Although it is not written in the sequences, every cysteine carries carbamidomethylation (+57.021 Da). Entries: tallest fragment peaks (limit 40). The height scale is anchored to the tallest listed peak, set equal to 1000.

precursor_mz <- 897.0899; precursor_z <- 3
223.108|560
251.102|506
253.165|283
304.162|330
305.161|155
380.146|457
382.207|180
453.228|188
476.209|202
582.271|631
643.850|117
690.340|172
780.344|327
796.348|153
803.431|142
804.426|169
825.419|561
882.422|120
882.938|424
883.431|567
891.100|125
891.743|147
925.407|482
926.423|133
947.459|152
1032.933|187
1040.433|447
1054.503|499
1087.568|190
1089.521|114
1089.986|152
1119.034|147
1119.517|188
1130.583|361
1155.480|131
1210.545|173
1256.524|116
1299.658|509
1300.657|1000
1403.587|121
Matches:
- LRELLTTMGDRFTDDEVDEMFR 99%
Explained intensity: 50%
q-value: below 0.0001
Protein match: EF-hand domain-containing protein (DPMN_084397, A0A9D3YE82)
Organism: Dreissena polymorpha
Order not fixed by the main ion series: L1-R2, E3-L5, T6-D10, V17-D18, M20-R22
Matched peaks: 453.23 y3, 582.27 y4, 925.41 y7, 1040.43 y8, 1155.48 y9, 1256.52 y10, 1403.59 y11, 780.34 y12^2+, 1032.93 y17^2+, 1210.55 y20^2+, 1130.58 b10, 643.85 b11^2+, 825.42 b14^2+, 882.94 b15^2+, 947.46 b16^2+, 1054.50 b18^2+, 1119.03 b19^2+, 305.16 y2-NH3, 253.17 b2-NH3, 382.21 b3-NH3, 891.10 p-H2O^3+

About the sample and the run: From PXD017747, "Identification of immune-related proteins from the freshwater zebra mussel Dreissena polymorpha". The sample originates from Dreissena polymorpha. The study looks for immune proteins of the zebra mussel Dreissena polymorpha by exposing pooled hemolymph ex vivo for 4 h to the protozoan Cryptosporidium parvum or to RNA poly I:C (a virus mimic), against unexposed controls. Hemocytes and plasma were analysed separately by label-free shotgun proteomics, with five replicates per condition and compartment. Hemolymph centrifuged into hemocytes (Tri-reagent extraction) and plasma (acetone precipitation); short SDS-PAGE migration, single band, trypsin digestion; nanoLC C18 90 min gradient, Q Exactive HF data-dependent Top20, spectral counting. The protein sample was treated with trypsin for digestion. Instrument used: Q Exactive HF.